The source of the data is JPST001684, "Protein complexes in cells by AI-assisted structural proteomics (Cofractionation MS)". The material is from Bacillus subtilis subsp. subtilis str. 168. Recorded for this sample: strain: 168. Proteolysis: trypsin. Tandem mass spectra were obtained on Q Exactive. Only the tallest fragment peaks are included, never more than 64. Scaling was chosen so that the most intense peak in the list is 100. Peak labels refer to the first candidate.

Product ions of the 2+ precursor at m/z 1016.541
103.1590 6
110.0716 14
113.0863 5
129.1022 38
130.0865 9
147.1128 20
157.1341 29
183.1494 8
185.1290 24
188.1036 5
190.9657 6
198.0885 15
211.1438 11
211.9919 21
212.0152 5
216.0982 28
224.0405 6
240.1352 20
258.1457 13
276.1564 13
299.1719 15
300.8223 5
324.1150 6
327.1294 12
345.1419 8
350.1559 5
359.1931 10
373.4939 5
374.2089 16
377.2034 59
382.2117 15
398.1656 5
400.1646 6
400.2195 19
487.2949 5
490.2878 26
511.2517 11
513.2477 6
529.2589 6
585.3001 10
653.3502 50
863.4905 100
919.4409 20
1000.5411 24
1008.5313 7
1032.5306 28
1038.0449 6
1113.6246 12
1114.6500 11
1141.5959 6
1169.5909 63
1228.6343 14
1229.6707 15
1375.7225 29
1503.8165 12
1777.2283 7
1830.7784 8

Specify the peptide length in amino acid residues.
It contains 17 residues.

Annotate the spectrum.
110.07: imm. H; 129.10: y1-18; 130.09: y1-17; 147.11: y1; 157.13: a2; 183.15: internal-PI-28; 185.13: b2; 188.10: internal-NT-28; 198.09: internal-NT-18; 211.14: internal-PI; 216.10: internal-NT; 258.15: y2-18; 276.16: y2; 299.17: b3; 327.13: internal-NTE-18; 345.14: internal-NTE; 359.19: y3-18; 374.21: internal-PIY; 377.20: y3; 382.21: b4-18; 400.22: b4; 490.29: y4; 511.25: b5-18; 513.25: internal-FDIH; 529.26: b5; 585.30: b10(2+); 653.35: y5; 863.49: y7; 919.44: b8; 1000.54: y8; 1032.53: b9; 1113.62: y9; 1141.60: a10; 1169.59: b10; 1228.63: y10; 1375.72: y11; 1503.82: y12

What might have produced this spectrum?
ALNTEKFDIHPIYITEK
Conf.: almost certain

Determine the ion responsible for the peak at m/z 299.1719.
It is b3 at m/z 299.1719: the first 3 residues (ALN), charge 1+.

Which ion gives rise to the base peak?
The identity of the m/z 863.4905 peak is y7: the last 7 residues (PIYITEK), charge 1+.

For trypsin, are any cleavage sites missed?
The count is 1, after K6.